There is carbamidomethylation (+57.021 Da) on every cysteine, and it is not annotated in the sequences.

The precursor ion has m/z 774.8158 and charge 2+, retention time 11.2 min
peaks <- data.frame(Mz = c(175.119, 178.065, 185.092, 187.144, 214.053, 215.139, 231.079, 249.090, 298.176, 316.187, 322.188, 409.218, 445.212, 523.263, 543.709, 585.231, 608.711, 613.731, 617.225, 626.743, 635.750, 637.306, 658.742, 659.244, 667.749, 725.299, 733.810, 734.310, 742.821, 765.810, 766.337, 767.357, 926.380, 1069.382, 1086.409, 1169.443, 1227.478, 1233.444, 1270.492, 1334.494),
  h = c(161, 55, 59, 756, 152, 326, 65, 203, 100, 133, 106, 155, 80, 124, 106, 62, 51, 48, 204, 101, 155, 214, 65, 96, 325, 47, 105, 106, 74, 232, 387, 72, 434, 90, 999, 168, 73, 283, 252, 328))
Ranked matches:
#1 TLTM(ox)CCENNSFR (confidence 99%)
Molecular formula: C60H97N19O23S3
Explained intensity: 84%
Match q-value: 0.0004
Termini: one end was not made by the enzyme
Order not fixed by the main ion series: T1-L2, C6-E7
Fragment assignments: 175.119: y1 +R | 322.188: y2 +F | 409.218: y3 +S | 523.263: y4 +N | 637.306: y5 +N | 926.380: y7 +CE | 1086.409: y8 +C | 543.709: y8(2+) | 1233.444: y9 +M(ox) | 617.225: y9(2+) | 1334.494: y10 +T | 667.749: y10(2+) | 215.139: b2 +TL | 316.187: b3 +T | 1069.382: y8-NH3 | 1169.443: y9-CH4SO | 585.231: y9-CH4SO(2+) | 608.711: y9-NH3(2+) | 1270.492: y10-CH4SO | 635.750: y10-CH4SO(2+) | 658.742: y10-H2O(2+) | 298.176: b3-H2O | 445.212: b4-H2O | 187.144: a2 | 742.821: p-CH4SO(2+) | 765.810: p-H2O(2+) | 231.079: int. TM(ox)-H2O | 249.090: int. TM(ox) | 659.244: y10-H2O(2+) iso1

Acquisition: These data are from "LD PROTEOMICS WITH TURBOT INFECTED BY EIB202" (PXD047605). This one is from Scophthalmus maximus. The sample: material: liver lipid droplets; time: 48 hours post-injection; treatment: PBS injection (control). The digesting enzyme was trypsin. Instrument: Q Exactive HF (fragmentation by HCD).